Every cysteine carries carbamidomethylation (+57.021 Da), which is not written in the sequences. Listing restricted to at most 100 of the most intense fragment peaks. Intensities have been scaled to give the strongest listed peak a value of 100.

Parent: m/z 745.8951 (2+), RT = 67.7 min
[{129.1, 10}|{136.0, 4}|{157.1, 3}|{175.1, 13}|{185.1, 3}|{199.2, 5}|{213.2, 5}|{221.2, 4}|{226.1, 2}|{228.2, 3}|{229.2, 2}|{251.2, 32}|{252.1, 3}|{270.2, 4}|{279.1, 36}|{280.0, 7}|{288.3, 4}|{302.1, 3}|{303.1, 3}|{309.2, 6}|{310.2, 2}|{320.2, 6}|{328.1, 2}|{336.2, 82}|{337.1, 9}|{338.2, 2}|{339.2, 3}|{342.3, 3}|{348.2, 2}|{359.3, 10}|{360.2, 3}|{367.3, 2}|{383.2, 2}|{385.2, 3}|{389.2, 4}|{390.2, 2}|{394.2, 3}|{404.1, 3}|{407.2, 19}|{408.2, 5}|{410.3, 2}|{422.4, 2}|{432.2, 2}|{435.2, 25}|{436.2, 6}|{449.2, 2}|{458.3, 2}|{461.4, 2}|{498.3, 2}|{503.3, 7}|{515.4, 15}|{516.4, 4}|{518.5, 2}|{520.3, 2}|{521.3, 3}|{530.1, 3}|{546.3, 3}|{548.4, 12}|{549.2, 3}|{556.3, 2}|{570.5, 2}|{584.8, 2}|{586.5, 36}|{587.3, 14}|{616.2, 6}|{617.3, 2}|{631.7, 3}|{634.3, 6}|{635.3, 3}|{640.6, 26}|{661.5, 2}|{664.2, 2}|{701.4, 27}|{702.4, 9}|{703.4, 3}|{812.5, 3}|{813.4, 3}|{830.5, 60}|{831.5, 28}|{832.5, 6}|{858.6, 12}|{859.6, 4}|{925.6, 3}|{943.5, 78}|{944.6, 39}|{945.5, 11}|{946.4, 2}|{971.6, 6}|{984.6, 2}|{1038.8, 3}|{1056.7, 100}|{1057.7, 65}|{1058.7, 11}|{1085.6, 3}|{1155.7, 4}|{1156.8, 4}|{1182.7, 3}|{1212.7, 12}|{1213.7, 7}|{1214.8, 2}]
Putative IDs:
1) DYGVLLEDAGVALR [0.99]
Modifications: none | Cleavages seen: 12 of 13 | Residues the ladder does not order: D1-Y2
Peaks accounted for:
ion	m/z
Y immonium	136.0
y1-H2O	157.1
y1	175.1
a2	251.2
y2-H2O	270.2
b2	279.1
y2	288.3
b3	336.2
y3	359.3
y3 isotope	360.2
a4	407.2
b4	435.2
b4 isotope	436.2
y4	458.3
y5-NH3	498.3
y5	515.4
y5 isotope	516.4
a5	520.3
b5	548.4
b5 isotope	549.2
y6	586.5
y6 isotope	587.3
b6	661.5
y7	701.4
y7 isotope	702.4
y8-H2O	812.5
y8	830.5
y8 isotope	831.5
y9-H2O	925.6
y9	943.5
y9 isotope	944.6
y10	1056.7
y10 isotope	1057.7
y11	1155.7
y12	1212.7
y12 isotope	1213.7

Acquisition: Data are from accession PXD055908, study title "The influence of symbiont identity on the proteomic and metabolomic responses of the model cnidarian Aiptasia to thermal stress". Source organism: Exaiptasia diaphana. Experimental condition: material: host tissue fraction (symbionts removed). Enzymatic digestion was performed using trypsin. MS2 spectra: HCD, acquired on Orbitrap Fusion Lumos. MS2 resolution: low (0.5 m/z tolerance).